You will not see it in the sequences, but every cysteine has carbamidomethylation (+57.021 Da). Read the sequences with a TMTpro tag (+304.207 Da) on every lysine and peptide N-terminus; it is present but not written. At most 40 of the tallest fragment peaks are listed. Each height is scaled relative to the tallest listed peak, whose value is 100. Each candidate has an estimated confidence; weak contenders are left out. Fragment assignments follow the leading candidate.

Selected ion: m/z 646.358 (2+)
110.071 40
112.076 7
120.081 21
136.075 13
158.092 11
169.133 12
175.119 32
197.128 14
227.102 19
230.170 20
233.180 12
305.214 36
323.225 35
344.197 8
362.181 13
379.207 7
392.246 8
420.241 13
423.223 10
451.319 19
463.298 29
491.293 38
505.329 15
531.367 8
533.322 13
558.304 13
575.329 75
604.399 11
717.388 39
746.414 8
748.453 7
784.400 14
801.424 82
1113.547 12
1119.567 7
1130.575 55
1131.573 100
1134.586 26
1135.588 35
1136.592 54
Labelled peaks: 175.119 y1, 379.207 y3, 575.329 y5, 801.424 y7, 491.293 b1, 717.388 b3, 158.092 y1-NH3, 362.181 y3-NH3, 558.304 y5-NH3, 784.400 y7-NH3, 463.298 a1, 344.197 int PVF, 423.223 int PEPV, 120.081 imm(F), 305.214 tag ion
Plausible peptides:
1) WPEPVFGR [good]
Modifications: only the fixed ones
Backbone bonds with an ion: 4 of 7
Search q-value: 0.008
Protein's organism: Homo sapiens

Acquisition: The sample derives from Homo sapiens. Digestion was done with trypsin. How were the spectra acquired? On Orbitrap Exploris 480, using HCD.